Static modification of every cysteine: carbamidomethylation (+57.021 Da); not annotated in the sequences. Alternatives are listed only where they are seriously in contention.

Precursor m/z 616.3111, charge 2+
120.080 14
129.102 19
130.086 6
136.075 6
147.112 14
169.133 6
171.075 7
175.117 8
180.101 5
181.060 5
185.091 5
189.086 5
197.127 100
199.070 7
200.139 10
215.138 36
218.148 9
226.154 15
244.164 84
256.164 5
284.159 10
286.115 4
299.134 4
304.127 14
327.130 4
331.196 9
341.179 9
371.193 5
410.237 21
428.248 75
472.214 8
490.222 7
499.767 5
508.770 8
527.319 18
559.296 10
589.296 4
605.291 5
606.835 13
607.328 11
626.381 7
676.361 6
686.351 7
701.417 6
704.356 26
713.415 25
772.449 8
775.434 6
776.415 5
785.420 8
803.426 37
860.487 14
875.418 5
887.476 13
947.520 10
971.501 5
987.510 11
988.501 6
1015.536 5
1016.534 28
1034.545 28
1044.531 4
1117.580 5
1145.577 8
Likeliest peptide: ESGADAEQLLAK (0.90)
Chemical formula: C51H86N14O21
Mass error: -1.3 ppm
Bond coverage: 6 of 11
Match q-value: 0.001
From protein: Regulation of longevity by E3 ubiquitin-protein ligase (rle-1, O45962)
Location: 673-684
Measured neutral mass: 1230.608 Da
Fragment assignments:
147.112,y1+
218.148,y2+
701.417,y6+
772.449,y7+
887.476,y8+
1015.536,y10+
129.102,y1-H2O+
130.086,y1-NH3+
200.139,y2-H2O+
199.070,b2-H2O+
327.130,b4-H2O+
189.086,a2+

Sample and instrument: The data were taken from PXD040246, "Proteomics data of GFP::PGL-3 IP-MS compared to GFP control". Organism of origin: Caenorhabditis elegans. Recorded for this sample: material: embryos; treatment: heat stress (26 °C); extract: GFP-Trap immunoprecipitation. Enzyme used for proteolysis: trypsin. Acquisition: HCD on Orbitrap Exploris 480.